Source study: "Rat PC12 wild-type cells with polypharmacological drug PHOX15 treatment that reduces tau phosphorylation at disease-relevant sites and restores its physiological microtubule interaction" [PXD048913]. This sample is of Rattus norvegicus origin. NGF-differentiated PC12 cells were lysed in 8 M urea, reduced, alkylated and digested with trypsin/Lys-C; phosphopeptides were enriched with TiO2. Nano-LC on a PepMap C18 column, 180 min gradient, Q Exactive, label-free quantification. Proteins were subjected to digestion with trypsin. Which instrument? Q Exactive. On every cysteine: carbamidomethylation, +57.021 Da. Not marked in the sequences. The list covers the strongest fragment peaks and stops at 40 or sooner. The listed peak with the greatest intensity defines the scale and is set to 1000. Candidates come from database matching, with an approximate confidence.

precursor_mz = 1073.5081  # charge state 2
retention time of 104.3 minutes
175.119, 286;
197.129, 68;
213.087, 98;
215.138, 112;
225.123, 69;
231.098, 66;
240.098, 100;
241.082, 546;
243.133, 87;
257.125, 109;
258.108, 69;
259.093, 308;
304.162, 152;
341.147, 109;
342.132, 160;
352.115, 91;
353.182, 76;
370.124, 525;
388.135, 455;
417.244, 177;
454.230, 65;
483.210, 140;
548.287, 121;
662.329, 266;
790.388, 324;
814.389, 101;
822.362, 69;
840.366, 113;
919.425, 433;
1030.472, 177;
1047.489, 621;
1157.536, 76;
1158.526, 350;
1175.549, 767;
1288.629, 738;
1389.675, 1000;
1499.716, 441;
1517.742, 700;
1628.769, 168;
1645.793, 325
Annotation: 175.119 (y1+ +R) | 304.162 (y2+ +E) | 417.244 (y3+ +L) | 548.287 (y4+ +M) | 662.329 (y5+ +N) | 790.388 (y6+ +Q) | 919.425 (y7+ +E) | 1047.489 (y8+ +Q) | 1175.549 (y9+ +Q) | 1288.629 (y10+ +L) | 1389.675 (y11+ +T) | 1517.742 (y12+ +Q) | 1645.793 (y13+ +Q) | 259.093 (b2+ +EE) | 388.135 (b3+ +E) | 1030.472 (y8-NH3+) | 1157.536 (y9-H2O+) | 1158.526 (y9-NH3+) | 1499.716 (y12-H2O+) | 1628.769 (y13-NH3+) | 814.389 (y13-H2O++) | 241.082 (b2-H2O+) | 370.124 (b3-H2O+) | 483.210 (b4-H2O+) | 840.366 (b7-H2O+) | 231.098 (a2+) | 197.129 (TL-H2O internal) | 215.138 (TL internal) | 225.123 (EL-H2O internal) | 240.098 (QE-H2O internal) | 243.133 (EL internal) | 257.125 (QQ internal) | 258.108 (QE internal)
Rank 1: EEELQQTLQQEQNMLER
P(correct): 99%
Alternative assignments: none in contention
Mods: none | Chemical formula: C87H144N26O35S | Monoisotopic mass: 2145.0008 Da | Bond coverage: 15 of 16 | Taxon: Rattus norvegicus